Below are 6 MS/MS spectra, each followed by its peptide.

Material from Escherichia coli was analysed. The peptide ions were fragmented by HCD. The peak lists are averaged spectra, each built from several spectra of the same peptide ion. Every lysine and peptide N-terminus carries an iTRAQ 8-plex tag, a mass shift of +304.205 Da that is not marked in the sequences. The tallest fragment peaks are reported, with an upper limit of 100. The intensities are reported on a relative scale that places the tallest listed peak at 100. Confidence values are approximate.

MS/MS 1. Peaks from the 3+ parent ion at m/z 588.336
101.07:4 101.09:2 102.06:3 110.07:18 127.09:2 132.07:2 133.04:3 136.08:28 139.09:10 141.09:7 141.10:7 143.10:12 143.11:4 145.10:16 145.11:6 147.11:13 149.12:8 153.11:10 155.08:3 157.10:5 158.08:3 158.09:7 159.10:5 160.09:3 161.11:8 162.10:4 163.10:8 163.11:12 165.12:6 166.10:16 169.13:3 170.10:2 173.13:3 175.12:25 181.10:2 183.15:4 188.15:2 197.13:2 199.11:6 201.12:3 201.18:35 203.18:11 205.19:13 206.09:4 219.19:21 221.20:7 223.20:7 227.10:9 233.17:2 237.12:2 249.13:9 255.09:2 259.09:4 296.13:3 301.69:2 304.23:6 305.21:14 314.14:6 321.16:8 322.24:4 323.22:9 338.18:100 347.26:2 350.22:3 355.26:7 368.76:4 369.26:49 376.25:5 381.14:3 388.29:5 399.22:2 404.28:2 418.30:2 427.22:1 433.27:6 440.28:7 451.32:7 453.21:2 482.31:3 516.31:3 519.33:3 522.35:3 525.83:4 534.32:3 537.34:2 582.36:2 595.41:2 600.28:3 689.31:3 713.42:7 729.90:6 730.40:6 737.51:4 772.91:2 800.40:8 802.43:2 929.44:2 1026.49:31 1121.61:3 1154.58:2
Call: KPESIFDYR (prob. 99%)
Chemical formula: C67[13C]14H127N19[15N]2O22; Intensity explained: 41%; Bonds covered: 8 of 8; Protein's organism: Escherichia coli; Residues the ladder does not order: none
Peak assignments: immonium E (102.06), immonium Y (136.08), y1-NH3 (158.09), y1 (175.12), int. PES-H2O (296.13), whole tag (305.21), int. PES (314.14), y2-NH3 (321.16), y2 (338.18), b1(2+) (369.26), int. PESI (427.22), y3 (453.21), b3(2+) (482.31), b4(2+) (525.83), b5(2+) (582.36), y4 (600.28), int. PESIFD (689.31), b7(2+) (713.42), b1 (737.51), y6 (800.40), y7 (929.44), y8 (1026.49)

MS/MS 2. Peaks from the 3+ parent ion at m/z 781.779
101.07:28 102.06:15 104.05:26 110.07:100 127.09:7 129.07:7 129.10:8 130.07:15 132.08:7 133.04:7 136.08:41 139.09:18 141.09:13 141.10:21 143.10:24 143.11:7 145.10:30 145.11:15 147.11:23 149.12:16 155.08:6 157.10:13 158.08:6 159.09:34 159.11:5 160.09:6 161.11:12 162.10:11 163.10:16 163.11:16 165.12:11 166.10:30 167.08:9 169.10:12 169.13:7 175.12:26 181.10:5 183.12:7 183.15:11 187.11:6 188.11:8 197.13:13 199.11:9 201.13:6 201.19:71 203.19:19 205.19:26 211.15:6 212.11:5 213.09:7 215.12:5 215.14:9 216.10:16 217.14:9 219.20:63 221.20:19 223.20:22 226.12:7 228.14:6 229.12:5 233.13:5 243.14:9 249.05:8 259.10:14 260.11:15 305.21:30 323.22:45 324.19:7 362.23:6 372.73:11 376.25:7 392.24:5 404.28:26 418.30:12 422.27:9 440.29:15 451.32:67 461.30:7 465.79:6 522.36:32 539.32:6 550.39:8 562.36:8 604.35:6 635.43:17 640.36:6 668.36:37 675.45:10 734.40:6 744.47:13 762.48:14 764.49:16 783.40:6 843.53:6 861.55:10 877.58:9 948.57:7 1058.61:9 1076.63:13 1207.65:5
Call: VGTLSVSQMQMIEIAK (prob. 99%)
Chemical formula: C88[13C]14H179N25[15N]2O30S2; Intensity explained: 24%; Bonds covered: 14 of 15; Protein's organism: Escherichia coli; Residues the ladder does not order: Q10-M11
Peak assignments: immonium Q (101.07), immonium E (102.06), immonium M (104.05), whole tag (305.21), b1 (404.28), y1 (451.32), b2 (461.30), y2 (522.36), b3 (562.36), y3 (635.43), b4 (675.45), b5-H2O (744.47), b5 (762.48), y4 (764.49), b6-H2O (843.53), b6 (861.55), y5 (877.58), b7 (948.57), b8-H2O (1058.61), b8 (1076.63), b9 (1207.65)

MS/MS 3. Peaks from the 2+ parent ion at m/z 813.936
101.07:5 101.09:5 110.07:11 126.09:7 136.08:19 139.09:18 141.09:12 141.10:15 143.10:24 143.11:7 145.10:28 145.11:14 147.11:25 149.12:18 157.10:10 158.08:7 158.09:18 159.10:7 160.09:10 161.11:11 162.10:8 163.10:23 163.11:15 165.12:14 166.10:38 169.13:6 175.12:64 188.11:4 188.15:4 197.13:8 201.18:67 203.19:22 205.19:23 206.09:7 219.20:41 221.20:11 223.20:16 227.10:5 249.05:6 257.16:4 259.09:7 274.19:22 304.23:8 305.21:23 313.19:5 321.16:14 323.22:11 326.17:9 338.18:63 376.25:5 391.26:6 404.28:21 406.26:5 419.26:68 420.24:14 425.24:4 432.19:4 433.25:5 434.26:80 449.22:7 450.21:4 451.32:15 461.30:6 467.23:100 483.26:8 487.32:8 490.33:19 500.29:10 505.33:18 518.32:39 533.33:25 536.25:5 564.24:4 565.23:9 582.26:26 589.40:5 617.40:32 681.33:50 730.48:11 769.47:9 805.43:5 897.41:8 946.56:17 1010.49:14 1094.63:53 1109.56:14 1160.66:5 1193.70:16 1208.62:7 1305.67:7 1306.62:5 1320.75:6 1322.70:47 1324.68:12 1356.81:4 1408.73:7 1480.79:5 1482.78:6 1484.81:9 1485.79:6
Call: NVVITDVN(deam)EYR (prob. 99%)
Chemical formula: C64[13C]7H115N18[15N]O24; Intensity explained: 38%; Bonds covered: 9 of 10; Protein's organism: Escherichia coli; Residues the ladder does not order: T5-D6
Peak assignments: immonium Y (136.08), y1-NH3 (158.09), y1 (175.12), whole tag (305.21), y2-NH3 (321.16), y2 (338.18), a1 (391.26), b1 (419.26), y3-H2O (449.22), y3 (467.23), a2 (490.33), b2 (518.32), y4-H2O (564.24), y4-NH3 (565.23), y4 (582.26), a3 (589.40), b3 (617.40), y5 (681.33), b4 (730.48), prec-NH3(2+) (805.43), y7 (897.41), b6 (946.56), y8 (1010.49), y9 (1109.56), b8 (1160.66), y10 (1208.62)

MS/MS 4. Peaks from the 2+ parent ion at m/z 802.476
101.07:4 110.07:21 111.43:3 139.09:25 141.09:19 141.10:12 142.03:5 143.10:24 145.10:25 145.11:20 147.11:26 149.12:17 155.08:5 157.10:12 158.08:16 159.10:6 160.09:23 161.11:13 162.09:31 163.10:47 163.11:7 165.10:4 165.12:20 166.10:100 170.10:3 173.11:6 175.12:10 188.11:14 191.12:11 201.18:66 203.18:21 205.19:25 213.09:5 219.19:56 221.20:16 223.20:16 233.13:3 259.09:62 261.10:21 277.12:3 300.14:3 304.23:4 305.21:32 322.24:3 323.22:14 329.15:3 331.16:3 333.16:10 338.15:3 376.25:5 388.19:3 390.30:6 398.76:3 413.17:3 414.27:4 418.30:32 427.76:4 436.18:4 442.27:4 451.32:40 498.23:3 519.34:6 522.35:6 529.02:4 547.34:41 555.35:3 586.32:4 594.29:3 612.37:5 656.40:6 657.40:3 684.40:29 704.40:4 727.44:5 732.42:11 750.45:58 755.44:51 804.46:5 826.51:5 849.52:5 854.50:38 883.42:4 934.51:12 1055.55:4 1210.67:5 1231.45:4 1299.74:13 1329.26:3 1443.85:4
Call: LEHAVPMAK (prob. 99%)
Chemical formula: C58[13C]14H122N18[15N]2O18S; Intensity explained: 29%; Bonds covered: 7 of 8; Protein's organism: Escherichia coli; Residues the ladder does not order: P6-M7
Peak assignments: immonium H (110.07), int. PMA (300.14), whole tag (305.21), int. EHA (338.15), a1 (390.30), b1 (418.30), b5(2+) (427.76), y1 (451.32), a2 (519.34), y2 (522.35), b2 (547.34), a3 (656.40), a3 isotope (657.40), b3 (684.40), a4 (727.44), y4 (750.45), b4 (755.44), a5 (826.51), y5 (849.52), b5 (854.50)

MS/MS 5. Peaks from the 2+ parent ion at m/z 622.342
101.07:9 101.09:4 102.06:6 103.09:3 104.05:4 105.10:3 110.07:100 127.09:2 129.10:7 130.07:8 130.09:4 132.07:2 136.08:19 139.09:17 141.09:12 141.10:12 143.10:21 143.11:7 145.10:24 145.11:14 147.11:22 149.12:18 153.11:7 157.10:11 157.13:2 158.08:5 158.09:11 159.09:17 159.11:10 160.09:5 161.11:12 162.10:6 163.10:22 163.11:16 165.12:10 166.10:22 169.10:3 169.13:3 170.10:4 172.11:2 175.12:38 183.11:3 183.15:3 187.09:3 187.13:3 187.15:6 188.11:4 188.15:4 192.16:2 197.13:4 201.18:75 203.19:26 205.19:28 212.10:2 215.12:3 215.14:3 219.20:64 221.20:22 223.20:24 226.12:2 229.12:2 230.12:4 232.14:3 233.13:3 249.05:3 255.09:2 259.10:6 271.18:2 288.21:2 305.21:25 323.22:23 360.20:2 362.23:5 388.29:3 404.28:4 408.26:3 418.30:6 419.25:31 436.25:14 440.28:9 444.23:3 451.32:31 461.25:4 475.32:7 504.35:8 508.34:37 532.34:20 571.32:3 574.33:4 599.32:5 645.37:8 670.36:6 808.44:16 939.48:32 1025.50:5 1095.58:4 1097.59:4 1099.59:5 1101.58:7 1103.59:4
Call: MYALTQGR (prob. 90%)
Chemical formula: C47[13C]7H90N15[15N]O15S; Intensity explained: 15%; Bonds covered: 7 of 7; Protein's organism: Escherichia coli; Residues the ladder does not order: none
Peak assignments: immonium Q (101.07), immonium M (104.05), immonium Y (136.08), y1-NH3 (158.09), y1 (175.12), y2-NH3 (215.12), y2 (232.14), whole tag (305.21), y3 (360.20), a1 (408.26), b1 (436.25), y4-NH3 (444.23), y4 (461.25), a2 (571.32), y5 (574.33), b2 (599.32), y6 (645.37), b3 (670.36), y7 (808.44)

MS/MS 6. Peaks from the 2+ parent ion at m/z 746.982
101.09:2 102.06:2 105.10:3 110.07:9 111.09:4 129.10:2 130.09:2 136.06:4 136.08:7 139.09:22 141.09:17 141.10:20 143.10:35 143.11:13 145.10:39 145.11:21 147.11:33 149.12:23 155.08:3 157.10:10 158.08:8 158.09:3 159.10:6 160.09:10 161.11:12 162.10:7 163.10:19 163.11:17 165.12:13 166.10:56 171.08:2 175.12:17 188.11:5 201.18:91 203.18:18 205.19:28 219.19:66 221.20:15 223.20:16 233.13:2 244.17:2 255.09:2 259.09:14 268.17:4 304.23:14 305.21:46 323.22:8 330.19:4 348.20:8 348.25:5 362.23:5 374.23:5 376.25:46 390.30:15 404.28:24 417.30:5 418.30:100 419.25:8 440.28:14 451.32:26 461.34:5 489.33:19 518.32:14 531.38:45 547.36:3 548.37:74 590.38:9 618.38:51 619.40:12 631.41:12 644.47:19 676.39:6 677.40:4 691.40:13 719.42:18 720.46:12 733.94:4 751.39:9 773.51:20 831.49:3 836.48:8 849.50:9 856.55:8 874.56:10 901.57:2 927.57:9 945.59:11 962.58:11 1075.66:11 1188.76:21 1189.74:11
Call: LLLETAPK (prob. 99%)
Chemical formula: C55[13C]14H121N15[15N]2O18; Intensity explained: 28%; Bonds covered: 7 of 7; Protein's organism: Escherichia coli; Residues the ladder does not order: none
Peak assignments: immonium E (102.06), whole tag (305.21), a1 (390.30), b1 (418.30), y1 (451.32), b2 (531.38), y2 (548.37), b3 (644.47), y4 (720.46), b4 (773.51), y5-H2O (831.49), y5 (849.50), b5-H2O (856.55), b5 (874.56), b6 (945.59), y6 (962.58), y7 (1075.66)